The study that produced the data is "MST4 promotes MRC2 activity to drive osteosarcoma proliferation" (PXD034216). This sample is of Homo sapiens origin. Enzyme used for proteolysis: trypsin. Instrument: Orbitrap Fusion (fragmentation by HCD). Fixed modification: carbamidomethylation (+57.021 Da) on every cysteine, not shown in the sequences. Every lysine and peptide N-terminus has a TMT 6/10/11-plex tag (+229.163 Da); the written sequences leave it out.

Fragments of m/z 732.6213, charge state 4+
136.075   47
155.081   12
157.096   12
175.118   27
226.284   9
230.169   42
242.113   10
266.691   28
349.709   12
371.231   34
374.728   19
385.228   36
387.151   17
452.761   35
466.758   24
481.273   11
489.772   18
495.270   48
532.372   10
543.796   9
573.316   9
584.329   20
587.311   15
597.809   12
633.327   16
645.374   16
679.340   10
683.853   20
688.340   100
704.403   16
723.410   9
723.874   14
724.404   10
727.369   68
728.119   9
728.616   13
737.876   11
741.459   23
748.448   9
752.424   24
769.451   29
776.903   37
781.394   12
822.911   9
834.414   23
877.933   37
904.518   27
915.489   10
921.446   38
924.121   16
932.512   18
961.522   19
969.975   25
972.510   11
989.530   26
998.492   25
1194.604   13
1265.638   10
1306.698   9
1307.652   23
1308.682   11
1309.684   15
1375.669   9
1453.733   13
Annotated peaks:
175.118 y1
532.372 y2
266.691 y2 2+
748.448 y4
374.728 y4 2+
489.772 y6 2+
1194.604 y8
597.809 y8 2+
1265.638 y9
633.327 y9 2+
683.853 y10 2+
1453.733 y11
727.369 y11 2+
776.903 y12 2+
834.414 y13 2+
877.933 y14 2+
921.446 y15 2+
969.975 y16 2+
349.709 b5 2+
769.451 b6
385.228 b6 2+
932.512 b7
466.758 b7 2+
989.530 b8
495.270 b8 2+
543.796 b9 2+
587.311 b10 2+
1375.669 b12
688.340 b12 2+
737.876 b13 2+
781.394 b14 2+
584.329 b4-NH3
752.424 b6-NH3
915.489 b7-NH3
972.510 b8-NH3
679.340 b12-H2O 2+
822.911 b15-H2O 2+
741.459 a6
904.518 a7
728.119 precursor-H2O 4+
155.081 GP internal
242.113 GPS internal
387.151 PSSD internal
136.075 immonium Y
230.169 intact tag
Hits:
1. RTGGPAYGPSSDVSTASETESEKR - 99%
Formula: C116[13C]8H201N33[15N]2O46
Calculated mass: 2926.4674 Da
Precursor mass error: -3.9 ppm
Bonds covered: 16 of 23
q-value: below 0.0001
Organism: Homo sapiens
Neutral mass: 2926.456 Da
Stretches of unproven order: R1-P5, S17-E18, T19-E20, S21-E22